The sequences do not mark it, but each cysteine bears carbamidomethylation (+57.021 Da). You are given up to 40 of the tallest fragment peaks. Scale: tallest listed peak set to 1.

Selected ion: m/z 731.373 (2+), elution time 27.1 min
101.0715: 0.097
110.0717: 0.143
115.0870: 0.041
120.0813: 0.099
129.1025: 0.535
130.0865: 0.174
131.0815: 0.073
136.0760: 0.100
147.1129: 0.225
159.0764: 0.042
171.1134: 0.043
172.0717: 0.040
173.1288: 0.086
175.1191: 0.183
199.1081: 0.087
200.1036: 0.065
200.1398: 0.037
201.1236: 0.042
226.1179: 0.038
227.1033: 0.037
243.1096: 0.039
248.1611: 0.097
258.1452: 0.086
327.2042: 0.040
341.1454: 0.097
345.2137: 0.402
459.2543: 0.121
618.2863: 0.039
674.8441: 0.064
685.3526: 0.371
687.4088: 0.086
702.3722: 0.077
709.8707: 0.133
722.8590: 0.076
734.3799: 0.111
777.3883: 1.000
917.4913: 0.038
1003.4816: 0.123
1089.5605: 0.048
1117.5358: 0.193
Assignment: [Carbamyl]-VRYSLDPENPTK
Chance of being right: 35%
Close rivals: something unlisted (65%)
Measured neutral mass: 1460.731 Da
Peaks accounted for: 147.1129 -> y1, 248.1611 -> y2, 345.2137 -> y3, 459.2543 -> y4, 685.3526 -> y6, 777.3883 -> b6, 1003.4816 -> b8, 1117.5358 -> b9, 129.1025 -> y1-H2O, 130.0865 -> y1-NH3, 327.2042 -> y3-H2O, 115.0870 -> a1, 722.8590 -> precursor-NH3++, 171.1134 -> int PT-CO, 173.1288 -> int SL-CO, 199.1081 -> int PT, 201.1236 -> int SL, 227.1033 -> int PE, 341.1454 -> int PEN, 136.0760 -> immonium Y

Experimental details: The biological material was derived from Mus musculus. Anti-Gpr54 co-IP from RAW264.7 whole-cell lysates; on-bead urea/DTT/iodoacetamide, trypsin digestion; nanoLC C18 (15 cm MagicC18) 100 min acetonitrile gradient; Q Exactive data-dependent top-10 MS/MS; Proteome Discoverer label-free search. Sample details: strain: RAW264.7; material: macrophage cell line whole-cell lysate; time: 20 minutes; extract: anti-Gpr54 immunoprecipitation, on-bead tryptic digest. The protease used was trypsin. Mass spectrometer: Q Exactive. Fragmentation method: HCD.